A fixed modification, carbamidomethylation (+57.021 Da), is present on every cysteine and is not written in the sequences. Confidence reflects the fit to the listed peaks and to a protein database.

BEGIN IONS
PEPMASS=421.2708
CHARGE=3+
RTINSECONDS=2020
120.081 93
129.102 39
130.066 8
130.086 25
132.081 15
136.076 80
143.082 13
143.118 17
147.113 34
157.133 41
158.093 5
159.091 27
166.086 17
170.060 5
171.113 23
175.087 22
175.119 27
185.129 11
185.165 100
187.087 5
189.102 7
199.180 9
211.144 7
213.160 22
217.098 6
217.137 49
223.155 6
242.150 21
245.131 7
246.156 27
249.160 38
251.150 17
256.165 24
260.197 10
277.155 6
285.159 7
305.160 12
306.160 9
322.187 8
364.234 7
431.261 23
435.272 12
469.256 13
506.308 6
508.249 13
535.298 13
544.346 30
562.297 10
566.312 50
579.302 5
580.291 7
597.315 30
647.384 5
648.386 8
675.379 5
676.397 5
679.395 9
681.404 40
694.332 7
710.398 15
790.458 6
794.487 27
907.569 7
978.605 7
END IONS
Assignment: IVAAILHLGNLK 0.99
PTMs: none
Monoisotopic mass: 1260.7918 Da
Bond coverage: 9 of 11
Protein: Unconventional myosin-Id (MYO1D, A0A8V0ZQP1)
Organism: Gallus gallus
Residues the ladder does not order: I1-V2, G9-N10
Fragment matches: 129.102 [y1-H2O], 130.086 [y1-NH3], 147.113 [y1], 185.165 [a2], 213.160 [b2], 242.150 [int(VAA)], 256.165 [int(AAI)], 260.197 [y2], 364.234 [int(ILH)], 431.261 [y4], 435.272 [int(AILH)], 544.346 [y5], 681.404 [y6], 794.487 [y7], 907.569 [y8], 978.605 [y9]

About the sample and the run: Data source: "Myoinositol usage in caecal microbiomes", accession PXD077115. Sample: Gallus gallus. Experimental condition: material: enrichment culture cell pellet from caecal digesta; treatment: 13C-labelled myo-inositol, 1 mM; dose: 1 mM; time: 8 hour incubation; medium: anaerobic minimal medium, 39 °C. Protease: trypsin. Acquired on Q Exactive HF with HCD.